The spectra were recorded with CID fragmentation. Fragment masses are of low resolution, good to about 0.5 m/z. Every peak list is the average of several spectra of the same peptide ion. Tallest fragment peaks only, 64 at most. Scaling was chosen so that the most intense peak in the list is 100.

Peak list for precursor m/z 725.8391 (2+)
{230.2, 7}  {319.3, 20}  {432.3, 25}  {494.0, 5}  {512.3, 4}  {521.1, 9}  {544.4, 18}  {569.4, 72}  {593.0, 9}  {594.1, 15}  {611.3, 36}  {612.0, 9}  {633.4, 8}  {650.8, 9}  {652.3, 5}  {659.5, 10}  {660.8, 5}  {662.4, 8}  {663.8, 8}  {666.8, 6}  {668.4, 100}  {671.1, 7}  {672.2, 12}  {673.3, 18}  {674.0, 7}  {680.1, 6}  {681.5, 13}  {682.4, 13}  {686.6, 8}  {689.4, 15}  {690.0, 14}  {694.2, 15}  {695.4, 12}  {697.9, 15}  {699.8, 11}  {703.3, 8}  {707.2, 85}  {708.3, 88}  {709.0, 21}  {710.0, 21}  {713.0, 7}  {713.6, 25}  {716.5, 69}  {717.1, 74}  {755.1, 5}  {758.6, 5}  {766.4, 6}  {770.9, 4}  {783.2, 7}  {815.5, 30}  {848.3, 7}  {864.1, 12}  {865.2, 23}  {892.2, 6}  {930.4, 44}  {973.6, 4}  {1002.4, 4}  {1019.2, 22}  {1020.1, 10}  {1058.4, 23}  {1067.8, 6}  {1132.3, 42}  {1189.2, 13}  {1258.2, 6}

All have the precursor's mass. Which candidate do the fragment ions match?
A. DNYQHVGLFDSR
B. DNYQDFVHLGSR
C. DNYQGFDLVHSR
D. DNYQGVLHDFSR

B
Matched b and y ions by option: 8 for A, 14 for B, 7 for C and 7 for D.

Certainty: 99%
Peak labels: 319.3: y3; 432.3: y4; 569.4: y5; 668.4: y6; 815.5: y7; 930.4: y8; 1058.4: y9; 611.3: y10^2; 230.2: b2; 521.1: b4; 783.2: b6; 1019.2: b8; 1132.3: b9; 659.5: y11-H2O^2; 766.4: b6-NH3; 1002.4: b8-NH3; 717.1: parent-H2O^2; 1020.1: b8 isotope